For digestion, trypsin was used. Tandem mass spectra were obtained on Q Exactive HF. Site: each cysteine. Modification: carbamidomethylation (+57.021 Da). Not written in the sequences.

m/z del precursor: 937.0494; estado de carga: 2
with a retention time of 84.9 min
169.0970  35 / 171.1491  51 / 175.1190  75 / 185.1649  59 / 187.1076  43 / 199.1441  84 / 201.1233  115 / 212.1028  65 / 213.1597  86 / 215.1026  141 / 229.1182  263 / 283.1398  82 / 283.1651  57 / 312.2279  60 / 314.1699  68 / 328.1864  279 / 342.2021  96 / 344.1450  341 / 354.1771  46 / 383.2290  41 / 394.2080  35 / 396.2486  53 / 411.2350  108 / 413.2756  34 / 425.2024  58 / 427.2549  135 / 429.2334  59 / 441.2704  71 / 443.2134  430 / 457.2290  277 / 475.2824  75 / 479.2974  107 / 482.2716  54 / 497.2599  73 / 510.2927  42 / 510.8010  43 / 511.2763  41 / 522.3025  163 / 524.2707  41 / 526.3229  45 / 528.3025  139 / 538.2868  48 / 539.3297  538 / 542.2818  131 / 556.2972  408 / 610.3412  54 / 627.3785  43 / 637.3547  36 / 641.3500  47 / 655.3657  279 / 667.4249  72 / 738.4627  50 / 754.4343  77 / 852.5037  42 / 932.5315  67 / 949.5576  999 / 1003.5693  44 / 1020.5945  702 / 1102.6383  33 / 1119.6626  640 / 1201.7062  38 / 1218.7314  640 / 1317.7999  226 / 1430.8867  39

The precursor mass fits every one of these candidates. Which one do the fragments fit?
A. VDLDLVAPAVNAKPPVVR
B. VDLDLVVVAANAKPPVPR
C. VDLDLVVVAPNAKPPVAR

Answer: C

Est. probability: 0.99
Marked peaks:
* 175.12 = y1 +R
* 539.33 = y5
* 667.42 = y6 +K
* 738.46 = y7 +A
* 852.50 = y8 +N
* 949.56 = y9 +P
* 475.28 = y9 2+
* 1020.59 = y10 +A
* 510.80 = y10 2+
* 1119.66 = y11 +V
* 1218.73 = y12 +V
* 1317.80 = y13 +V
* 1430.89 = y14 +L
* 215.10 = b2 +VD
* 328.19 = b3 +L
* 443.21 = b4 +D
* 556.30 = b5 +L
* 655.37 = b6 +V
* 754.43 = b7 +V
* 522.30 = y5-NH3
* 932.53 = y9-NH3
* 1102.64 = y11-NH3
* 1201.71 = y12-NH3
* 425.20 = b4-H2O
* 538.29 = b5-H2O
* 637.35 = b6-H2O
* 187.11 = a2
* 528.30 = a5
* 169.10 = int(AP)
* 171.15 = int(VV-CO)
* 185.16 = int(LV-CO)
* 199.14 = int(VV)
* 201.12 = int(DL-CO)
* 212.10 = int(PN)
* 213.16 = int(LV)
* 229.12 = int(DL)
* 283.14 = int(APN)
* 312.23 = int(LVV)
* 342.20 = int(LDL)
* 344.15 = int(DLD)
* 354.18 = int(APNA)
* 411.24 = int(PNAK)
* 427.25 = int(DLVV)
* 441.27 = int(LDLV)
* 457.23 = int(DLDL)